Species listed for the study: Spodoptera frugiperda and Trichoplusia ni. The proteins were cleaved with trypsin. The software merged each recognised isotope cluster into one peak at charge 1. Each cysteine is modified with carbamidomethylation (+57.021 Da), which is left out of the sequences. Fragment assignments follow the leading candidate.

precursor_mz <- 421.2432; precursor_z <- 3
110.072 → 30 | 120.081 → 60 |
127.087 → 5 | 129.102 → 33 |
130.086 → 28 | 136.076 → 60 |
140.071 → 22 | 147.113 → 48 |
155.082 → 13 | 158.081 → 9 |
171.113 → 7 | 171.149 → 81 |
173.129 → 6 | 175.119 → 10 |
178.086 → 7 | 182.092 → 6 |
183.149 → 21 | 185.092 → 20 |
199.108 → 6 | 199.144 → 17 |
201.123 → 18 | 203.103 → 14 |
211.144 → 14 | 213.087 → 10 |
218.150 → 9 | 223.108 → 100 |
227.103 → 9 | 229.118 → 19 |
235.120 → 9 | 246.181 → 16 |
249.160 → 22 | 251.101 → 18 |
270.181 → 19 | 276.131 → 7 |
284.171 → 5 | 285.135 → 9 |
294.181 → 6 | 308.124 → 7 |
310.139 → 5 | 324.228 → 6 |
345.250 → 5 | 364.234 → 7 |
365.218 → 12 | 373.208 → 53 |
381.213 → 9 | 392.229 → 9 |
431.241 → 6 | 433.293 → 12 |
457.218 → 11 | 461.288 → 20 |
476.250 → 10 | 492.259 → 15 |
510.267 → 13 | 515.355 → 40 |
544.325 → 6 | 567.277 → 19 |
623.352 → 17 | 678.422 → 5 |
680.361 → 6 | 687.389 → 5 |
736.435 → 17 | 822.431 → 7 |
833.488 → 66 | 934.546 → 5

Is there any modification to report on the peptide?
No, there is none to report.

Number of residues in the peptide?
Residues: 11.

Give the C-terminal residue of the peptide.
K = lysine.

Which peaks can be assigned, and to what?
immonium H at 110.07 | y1-18 at 129.10 | y1-17 at 130.09 | y1 at 147.11 | a2 at 171.15 | b2 at 199.14 | internal PLL at 324.23 | internal LLH at 364.23 | y3 at 373.21 | internal PLLH at 461.29 | y4-18 at 492.26 | y4 at 510.27 | y5 at 623.35 | y6 at 736.44 | y7 at 833.49

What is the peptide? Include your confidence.
VVETPLLHPEK (99%)

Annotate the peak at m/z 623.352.
You are looking at y5 at m/z 623.352, which corresponds to the last 5 residues (LHPEK), charge 1+.

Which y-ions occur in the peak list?
y1, y3, y4, y5, y6 and y7.